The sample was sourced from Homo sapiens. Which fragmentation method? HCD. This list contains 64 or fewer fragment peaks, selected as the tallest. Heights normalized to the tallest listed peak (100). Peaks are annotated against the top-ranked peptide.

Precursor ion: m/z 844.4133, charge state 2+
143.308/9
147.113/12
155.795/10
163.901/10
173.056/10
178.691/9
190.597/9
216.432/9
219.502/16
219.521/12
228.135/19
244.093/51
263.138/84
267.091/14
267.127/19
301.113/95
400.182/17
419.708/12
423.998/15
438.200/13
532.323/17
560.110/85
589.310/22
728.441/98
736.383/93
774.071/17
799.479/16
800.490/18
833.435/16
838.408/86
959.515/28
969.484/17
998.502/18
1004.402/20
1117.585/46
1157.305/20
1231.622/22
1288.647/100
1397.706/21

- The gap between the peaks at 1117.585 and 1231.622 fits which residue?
  The two peaks differ by 114.037; this matches asparagine (N), residue mass 114.043.

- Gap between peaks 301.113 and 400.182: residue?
  Observed 99.069, residue mass 99.068, matched to valine (V).

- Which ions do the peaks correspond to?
  y2 +PF = 263.138; y4 +RL = 532.323; y6 +PV = 728.441; y7 +A = 799.479; y8 +C[Carbamidomethyl] = 959.515; y10 +GT = 1117.585; y11 +N = 1231.622; y12 +G = 1288.647; b1 +[Carbamyl]-E = 173.056; b2 +A = 244.093; b3 +G = 301.113; b4 +V = 400.182; internal-AGV = 228.135

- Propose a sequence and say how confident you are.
  [Carbamyl]-EAGVGNGTC[Carbamidomethyl]APVRLPF (0.99)